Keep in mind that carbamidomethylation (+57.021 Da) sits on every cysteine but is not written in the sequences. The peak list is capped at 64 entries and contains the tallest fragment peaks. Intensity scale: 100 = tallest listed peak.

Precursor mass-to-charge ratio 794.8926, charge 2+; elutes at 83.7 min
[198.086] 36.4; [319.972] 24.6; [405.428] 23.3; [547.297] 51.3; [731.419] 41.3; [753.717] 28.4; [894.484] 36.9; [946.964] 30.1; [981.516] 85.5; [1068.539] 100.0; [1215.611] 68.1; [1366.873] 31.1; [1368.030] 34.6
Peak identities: 547.30 y(4)+, 731.42 y(6)+ +AI, 894.48 y(7)+ +Y, 981.52 y(8)+ +S, 1068.54 y(9)+ +S, 1215.61 y(10)+ +F, 198.09 b(3)-H2O+
Interpretation: ASGGTFSSYAISWVR (90%)
Theoretical neutral mass: 1587.7682 Da; Share of listed intensity explained: 71%; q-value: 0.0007; Observed mass: 1587.771 Da; Order taken from the database: A1-T5, A10-I11, S12-R15

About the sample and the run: The sample was sourced from Homo sapiens. Sample conditions: material: wound fluid; clinical group: fingertip amputation wound; treatment: silicone finger cap. Proteolysis was carried out with trypsin. MS used: Q Exactive HF.